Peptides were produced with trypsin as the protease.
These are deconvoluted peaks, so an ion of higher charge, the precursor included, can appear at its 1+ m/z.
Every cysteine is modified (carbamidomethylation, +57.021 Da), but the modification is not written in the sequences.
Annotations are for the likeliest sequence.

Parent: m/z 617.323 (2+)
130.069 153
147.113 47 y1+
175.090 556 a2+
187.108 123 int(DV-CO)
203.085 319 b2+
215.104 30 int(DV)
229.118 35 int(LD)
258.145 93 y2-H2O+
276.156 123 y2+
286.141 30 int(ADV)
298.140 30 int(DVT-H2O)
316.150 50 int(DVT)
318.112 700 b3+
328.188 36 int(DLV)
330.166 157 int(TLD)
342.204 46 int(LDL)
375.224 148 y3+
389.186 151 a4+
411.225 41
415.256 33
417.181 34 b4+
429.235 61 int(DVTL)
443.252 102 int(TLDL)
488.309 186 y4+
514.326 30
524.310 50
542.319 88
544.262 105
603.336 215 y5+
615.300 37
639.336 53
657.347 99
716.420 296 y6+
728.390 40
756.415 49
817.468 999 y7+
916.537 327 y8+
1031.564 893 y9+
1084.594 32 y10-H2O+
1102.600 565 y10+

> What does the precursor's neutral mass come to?
Using (m/z − 1.00728) × 2, the mass is 1232.631 Da.

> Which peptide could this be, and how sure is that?
MADVTLDLVEK
Est. probability: 0.99

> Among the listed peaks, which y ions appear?
y1, y2, y3, y4, y5, y6, y7, y8, y9 and y10.

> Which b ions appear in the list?
b2, b3 and b4.

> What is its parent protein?
Peroxisomal multifunctional enzyme type 2 (LOC113504311, A0A7E5WQC5, Trichoplusia ni), residues 287 to 297.